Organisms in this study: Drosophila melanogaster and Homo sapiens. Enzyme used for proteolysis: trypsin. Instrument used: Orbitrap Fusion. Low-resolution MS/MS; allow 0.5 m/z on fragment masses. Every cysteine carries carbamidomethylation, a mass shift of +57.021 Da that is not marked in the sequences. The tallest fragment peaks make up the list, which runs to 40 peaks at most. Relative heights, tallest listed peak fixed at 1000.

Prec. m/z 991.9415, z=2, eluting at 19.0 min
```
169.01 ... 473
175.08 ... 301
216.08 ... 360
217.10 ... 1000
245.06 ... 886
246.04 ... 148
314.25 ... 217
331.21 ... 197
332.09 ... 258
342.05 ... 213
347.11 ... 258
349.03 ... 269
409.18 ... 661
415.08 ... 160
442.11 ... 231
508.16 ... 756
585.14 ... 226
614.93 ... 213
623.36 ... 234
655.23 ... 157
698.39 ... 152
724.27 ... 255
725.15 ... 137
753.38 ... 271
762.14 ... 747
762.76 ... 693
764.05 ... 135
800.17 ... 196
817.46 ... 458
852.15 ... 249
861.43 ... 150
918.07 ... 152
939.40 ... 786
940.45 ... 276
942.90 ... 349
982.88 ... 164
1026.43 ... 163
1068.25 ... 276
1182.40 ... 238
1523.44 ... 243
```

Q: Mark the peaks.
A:
175.08,y_1 +R
409.18,y_3 +SF
508.16,y_4 +V
623.36,y_5 +D
724.27,y_6 +T
852.15,y_7 +Q
939.40,y_8 +S
1182.40,y_10 +NE
1523.44,y_13 +PDE
762.14,y_13++
245.06,b_2 +IM
332.09,b_3 +S
753.38,y_13-H2O++
817.46,y_14-H2O++
442.11,b_4-H2O
655.23,b_6-NH3
1026.43,b_9-H2O
217.10,a_2
982.88,p-H2O++
725.15,y_6 isotope
940.45,y_8 isotope

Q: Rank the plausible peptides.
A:
* IMSQPDENESQTDVSFR (confidence 0.99)

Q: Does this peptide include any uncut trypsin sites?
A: None were missed.

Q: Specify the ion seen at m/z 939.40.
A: m/z 939.40 is assigned as y_8, that is, the last 8 residues (SQTDVSFR), charge 1+.